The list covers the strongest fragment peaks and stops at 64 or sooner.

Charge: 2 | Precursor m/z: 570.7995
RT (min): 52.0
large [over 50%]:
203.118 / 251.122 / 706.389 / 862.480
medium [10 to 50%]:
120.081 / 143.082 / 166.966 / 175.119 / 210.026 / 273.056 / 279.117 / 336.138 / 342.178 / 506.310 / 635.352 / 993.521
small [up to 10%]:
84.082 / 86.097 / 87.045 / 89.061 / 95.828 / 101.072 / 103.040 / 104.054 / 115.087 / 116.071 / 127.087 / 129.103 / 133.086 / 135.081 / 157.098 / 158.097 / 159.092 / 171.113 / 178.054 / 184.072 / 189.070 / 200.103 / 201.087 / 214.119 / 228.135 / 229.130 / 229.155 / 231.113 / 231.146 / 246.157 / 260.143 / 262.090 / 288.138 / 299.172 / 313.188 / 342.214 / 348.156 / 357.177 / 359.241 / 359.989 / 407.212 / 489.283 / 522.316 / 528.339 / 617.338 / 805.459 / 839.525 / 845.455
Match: FMGVAEFLAR
Probability: 99%
Other possibilities: nothing close
Monoisotopic mass: 1139.5798 Da
Intensity explained: 65%
Backbone bonds with an ion: 9 of 9
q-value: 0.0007
Peaks accounted for:
y1 +R 175.119
y2 +A 246.157
y3 +L 359.241
y4 +F 506.310
y5 +E 635.352
y6 +A 706.389
y7 +V 805.459
y8 +G 862.480
y9 +M 993.521
b2 +FM 279.117
b3 +G 336.138
y2-NH3 229.130
y3-NH3 342.214
y4-NH3 489.283
y5-H2O 617.338
y8-NH3 845.455
a2 251.122
int GV-CO 129.103
int GV 157.098
int VA 171.113
int MG 189.070
int AE 201.087
int GVA 228.135
int MGV 288.138
int AEF 348.156
int GVAE 357.177
immonium L/I 86.097
immonium M 104.054
immonium F 120.081

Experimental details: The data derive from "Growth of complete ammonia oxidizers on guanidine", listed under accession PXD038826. Sample source (organism): Candidatus Nitrospira inopinata. The peptides result from digestion with trypsin. For these measurements the instrument was Q Exactive HF and fragmentation was done by HCD.